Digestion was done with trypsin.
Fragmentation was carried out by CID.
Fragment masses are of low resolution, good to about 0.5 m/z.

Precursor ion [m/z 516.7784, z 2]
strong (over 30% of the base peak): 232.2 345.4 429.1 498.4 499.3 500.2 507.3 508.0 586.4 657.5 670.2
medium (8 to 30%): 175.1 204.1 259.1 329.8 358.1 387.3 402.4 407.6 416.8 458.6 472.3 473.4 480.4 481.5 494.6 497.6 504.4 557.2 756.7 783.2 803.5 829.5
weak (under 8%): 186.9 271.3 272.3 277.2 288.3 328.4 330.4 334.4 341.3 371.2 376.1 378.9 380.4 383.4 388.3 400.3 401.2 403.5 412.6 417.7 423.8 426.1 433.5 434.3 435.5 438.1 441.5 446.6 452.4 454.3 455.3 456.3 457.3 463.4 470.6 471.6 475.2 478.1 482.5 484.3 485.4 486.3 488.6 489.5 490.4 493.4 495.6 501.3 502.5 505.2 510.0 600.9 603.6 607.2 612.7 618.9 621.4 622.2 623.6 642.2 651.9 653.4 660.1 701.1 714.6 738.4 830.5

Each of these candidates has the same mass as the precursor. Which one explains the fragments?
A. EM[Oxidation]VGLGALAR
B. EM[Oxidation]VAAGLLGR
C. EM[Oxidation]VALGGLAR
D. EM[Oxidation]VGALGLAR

Answer B: EM[Oxidation]VAAGLLGR. Count of matched b and y ions: 9 for A, 11 for B, 9 for C and 9 for D.

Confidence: 0.99
Fragment assignments: 175.1 = y1 | 232.2 = y2 | 259.1 = b2-H2O | 277.2 = b2 | 345.4 = y3 | 358.1 = b3-H2O | 429.1 = b4-H2O | 458.6 = y4 | 500.2 = b5-H2O | 501.3 = b5-H2O isotope | 508.0 = parent-H2O^2 | 586.4 = y6 | 657.5 = y7 | 756.7 = y8